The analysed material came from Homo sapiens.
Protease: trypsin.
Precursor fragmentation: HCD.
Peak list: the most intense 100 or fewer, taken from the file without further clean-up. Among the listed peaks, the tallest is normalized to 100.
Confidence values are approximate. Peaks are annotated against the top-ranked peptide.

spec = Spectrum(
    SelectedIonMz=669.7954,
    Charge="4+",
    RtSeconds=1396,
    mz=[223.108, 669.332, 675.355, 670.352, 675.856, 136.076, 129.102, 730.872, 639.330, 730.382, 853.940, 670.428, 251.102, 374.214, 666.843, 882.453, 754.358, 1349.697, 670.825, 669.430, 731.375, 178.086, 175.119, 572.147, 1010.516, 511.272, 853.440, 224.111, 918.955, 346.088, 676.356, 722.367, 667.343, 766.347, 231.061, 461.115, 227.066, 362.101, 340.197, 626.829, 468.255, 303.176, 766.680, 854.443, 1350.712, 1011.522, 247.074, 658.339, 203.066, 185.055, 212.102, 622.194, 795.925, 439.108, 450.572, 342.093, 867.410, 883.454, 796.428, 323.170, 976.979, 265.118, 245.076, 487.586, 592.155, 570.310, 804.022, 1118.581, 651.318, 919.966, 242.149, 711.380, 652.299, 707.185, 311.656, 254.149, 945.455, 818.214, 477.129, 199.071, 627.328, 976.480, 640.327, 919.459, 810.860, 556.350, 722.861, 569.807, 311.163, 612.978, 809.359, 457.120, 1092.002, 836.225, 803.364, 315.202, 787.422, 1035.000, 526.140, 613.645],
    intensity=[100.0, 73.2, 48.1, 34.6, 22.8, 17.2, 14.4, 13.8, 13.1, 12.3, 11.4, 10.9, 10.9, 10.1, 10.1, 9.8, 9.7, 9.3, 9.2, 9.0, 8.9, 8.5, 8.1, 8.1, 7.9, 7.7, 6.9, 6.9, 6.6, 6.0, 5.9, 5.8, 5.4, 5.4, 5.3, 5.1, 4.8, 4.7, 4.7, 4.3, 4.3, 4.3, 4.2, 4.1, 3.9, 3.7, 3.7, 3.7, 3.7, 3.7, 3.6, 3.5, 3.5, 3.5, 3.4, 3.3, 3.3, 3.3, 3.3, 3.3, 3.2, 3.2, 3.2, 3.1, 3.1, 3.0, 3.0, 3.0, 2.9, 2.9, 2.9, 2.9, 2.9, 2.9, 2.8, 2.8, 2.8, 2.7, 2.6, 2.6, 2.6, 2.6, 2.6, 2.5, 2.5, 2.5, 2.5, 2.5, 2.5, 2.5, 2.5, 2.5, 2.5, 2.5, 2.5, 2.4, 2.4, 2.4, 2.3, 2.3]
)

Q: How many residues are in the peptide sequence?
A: 23 residues in total.

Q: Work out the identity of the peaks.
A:
| m/z | ion |
|---|---|
| 175.119 | y1 |
| 303.176 | y3 |
| 374.214 | y4 |
| 511.272 | y5 |
| 639.330 | y6 |
| 754.358 | y7 |
| 882.453 | y8 |
| 1010.516 | y9 |
| 569.807 | y10++ |
| 626.829 | y11++ |
| 1349.697 | y12 |
| 675.355 | y12++ |
| 450.572 | y12+++ |
| 795.925 | y14++ |
| 853.440 | y15++ |
| 918.955 | y16++ |
| 612.978 | y16+++ |
| 976.480 | y17++ |
| 651.318 | y17+++ |
| 766.347 | y20+++ |
| 809.359 | y21+++ |
| 251.102 | b2 |
| 311.656 | y6-NH3++ |
| 666.843 | y12-NH3++ |
| 730.382 | y13-H2O++ |
| 730.872 | y13-NH3++ |
| 223.108 | a2 |
| 203.066 | internal DD-CO |
| 212.102 | internal PN |
| 227.066 | internal ED-H2O |
| 231.061 | internal DD |
| 242.149 | internal LQ |
| 245.076 | internal ED |
| 247.074 | internal DM |
| 340.197 | internal PNK |
| 346.088 | internal DDD |
| 362.101 | internal DDM |
| 461.115 | internal DDDD |
| 468.255 | internal QPNK |
| 477.129 | internal DDDM |
| 711.380 | internal PNKQKD |
| 136.076 | immonium Y |
| 224.111 | a2 isotope |
| 570.310 | y10++ isotope |
| 627.328 | y11++ isotope |
| 667.343 | y12-NH3++ isotope |
| 675.856 | y12++ isotope |
| 676.356 | y12++ 2nd isotope |
| 731.375 | y13-NH3++ isotope |
| 766.680 | y20+++ isotope |
| 796.428 | y14++ isotope |
| 853.940 | y15++ isotope |
| 854.443 | y15++ 2nd isotope |
| 883.454 | y8 isotope |
| 919.459 | y16++ isotope |
| 919.966 | y16++ 2nd isotope |
| 976.979 | y17++ isotope |
| 1011.522 | y9 isotope |
| 1350.712 | y12 isotope |

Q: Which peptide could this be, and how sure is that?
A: SYEDDDDMDLQPNKQKDQHAGAR
ID confidence: very high, 99%

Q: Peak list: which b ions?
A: b2.